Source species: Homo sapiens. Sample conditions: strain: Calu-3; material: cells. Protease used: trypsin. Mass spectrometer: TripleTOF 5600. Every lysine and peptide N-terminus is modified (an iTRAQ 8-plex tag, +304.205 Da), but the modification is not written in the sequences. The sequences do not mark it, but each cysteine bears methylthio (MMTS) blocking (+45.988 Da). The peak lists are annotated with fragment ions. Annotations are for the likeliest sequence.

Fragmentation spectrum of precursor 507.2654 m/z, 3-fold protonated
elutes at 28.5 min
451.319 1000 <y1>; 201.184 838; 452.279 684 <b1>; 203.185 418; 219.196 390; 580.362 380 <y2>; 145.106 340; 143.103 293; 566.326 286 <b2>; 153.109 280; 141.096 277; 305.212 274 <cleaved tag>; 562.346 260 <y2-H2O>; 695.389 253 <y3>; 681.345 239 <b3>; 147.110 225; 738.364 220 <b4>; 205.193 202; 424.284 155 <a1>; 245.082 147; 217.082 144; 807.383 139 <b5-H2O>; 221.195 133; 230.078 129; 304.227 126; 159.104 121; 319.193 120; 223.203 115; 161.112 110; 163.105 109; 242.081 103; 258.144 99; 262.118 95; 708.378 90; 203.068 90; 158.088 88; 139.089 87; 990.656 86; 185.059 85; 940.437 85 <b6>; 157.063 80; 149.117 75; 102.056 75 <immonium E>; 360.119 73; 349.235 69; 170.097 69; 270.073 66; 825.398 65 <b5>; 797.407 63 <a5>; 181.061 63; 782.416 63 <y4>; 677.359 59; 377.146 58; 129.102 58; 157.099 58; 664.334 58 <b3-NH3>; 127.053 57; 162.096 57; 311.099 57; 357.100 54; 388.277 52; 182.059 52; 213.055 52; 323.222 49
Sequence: FNDGSDEK
Certainty: 99%
Modified residues: only the fixed ones
Chemical formula: C51[13C]14H102N16[15N]2O23
Calculated mass: 1518.7776 Da
Matched intensity: 40%
Cleavages seen: 7 of 7
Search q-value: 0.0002
From protein: ATP synthase F(1) complex subunit alpha, mitochondrial (ATP5F1A, P25705)
Measured neutral mass: 1518.774 Da
Order not shown by the fragments: none